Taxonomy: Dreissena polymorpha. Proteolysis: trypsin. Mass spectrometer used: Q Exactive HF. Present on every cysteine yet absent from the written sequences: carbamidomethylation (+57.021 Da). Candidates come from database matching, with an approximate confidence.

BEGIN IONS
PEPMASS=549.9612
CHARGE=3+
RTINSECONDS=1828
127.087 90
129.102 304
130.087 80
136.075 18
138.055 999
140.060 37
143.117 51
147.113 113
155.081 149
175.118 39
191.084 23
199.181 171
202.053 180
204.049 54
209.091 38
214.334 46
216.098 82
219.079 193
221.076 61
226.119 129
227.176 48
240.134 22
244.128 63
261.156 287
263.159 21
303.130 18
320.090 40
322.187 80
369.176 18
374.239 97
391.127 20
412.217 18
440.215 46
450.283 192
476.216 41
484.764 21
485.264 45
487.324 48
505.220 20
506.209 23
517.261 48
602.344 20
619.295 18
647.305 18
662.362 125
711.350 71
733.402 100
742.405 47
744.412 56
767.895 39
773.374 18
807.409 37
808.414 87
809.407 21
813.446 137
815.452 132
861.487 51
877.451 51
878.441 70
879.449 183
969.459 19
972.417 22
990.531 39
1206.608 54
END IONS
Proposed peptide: ILSQSEEKAPDFRK (0.99)
Modified residues: none
Matched intensity: 26%
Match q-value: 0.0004
Assigned peaks:
mz,ion
147.113,y1
450.283,y3
662.362,y5
733.402,y6
861.487,y7
990.531,y8
1206.608,y10
711.350,y12++
767.895,y13++
227.176,b2
129.102,y1-H2O
130.087,y1-NH3
484.764,b9-H2O++
199.181,a2
303.130,internal-SQS
412.217,internal-KAPD